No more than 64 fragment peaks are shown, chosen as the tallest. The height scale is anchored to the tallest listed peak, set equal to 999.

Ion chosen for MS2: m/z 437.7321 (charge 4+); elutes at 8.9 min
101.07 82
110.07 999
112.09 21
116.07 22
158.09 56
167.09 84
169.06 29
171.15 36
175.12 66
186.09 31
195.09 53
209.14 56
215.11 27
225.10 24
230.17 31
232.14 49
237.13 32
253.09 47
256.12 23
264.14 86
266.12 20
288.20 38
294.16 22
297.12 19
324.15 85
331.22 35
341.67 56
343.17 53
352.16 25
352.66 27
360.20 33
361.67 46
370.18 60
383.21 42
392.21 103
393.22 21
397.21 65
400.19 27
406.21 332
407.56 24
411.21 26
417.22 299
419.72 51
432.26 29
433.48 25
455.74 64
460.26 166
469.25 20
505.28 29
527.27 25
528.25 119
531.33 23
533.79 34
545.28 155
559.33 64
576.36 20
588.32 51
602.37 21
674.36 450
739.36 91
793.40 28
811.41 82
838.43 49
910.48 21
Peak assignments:
ion	m/z
Q immonium	101.07
H immonium	110.07
R-NH3 immonium	112.09
y1-NH3	158.09
internal GH-CO	167.09
y1	175.12
internal QG	186.09
internal GH	195.09
internal HV-CO	209.14
y2-NH3	215.11
internal DH-CO	225.10
whole tag	230.17
y2	232.14
internal HV	237.13
internal DH	253.09
internal HQ	266.12
internal VGH	294.16
b1	331.22
y6^2	341.67
y3-NH3	343.17
internal VDH	352.16
y3	360.20
y7-NH3^2	361.67
y7^2	370.18
internal HVVG	393.22
y4-NH3	400.19
b5^2	406.21
y8-NH3^2	411.21
y4	417.22
y8^2	419.72
a2	432.26
precursor-NH3^4	433.48
b6^2	455.74
b2	460.26
y9^2	469.25
b7^2	505.28
y5-NH3	528.25
a3	531.33
b8^2	533.79
y5	545.28
b3	559.33
b4	674.36
y7	739.36
b5-H2O	793.40
b5	811.41
y8	838.43
b6	910.48
Interpretation: [+229.1629]-TEVDHVVGHQGQGR (secure)
Modifications: a TMT 6/10/11-plex tag on the N-terminus | Elemental formula: C70[13C]4H119N24[15N]O24 | Calculated monoisotopic mass: 1746.8964 Da | Precursor error: +1.6 ppm | Share of listed intensity explained: 85% | Bond coverage: 13 of 13 | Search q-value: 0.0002 | Protein: Tripeptidyl-peptidase 1 (TPP1, A0A8V0XEP8) | Protein's organism: Gallus gallus | Residues the ladder does not order: none

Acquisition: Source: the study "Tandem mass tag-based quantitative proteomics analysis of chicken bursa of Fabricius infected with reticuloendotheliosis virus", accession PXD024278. The sample is from Gallus gallus. Recorded for this sample: strain: specific-pathogen-free chicken; material: bursa of Fabricius; fraction: 5. Peptides were generated by digestion with trypsin. Instrument: Q Exactive Plus; fragmentation: HCD.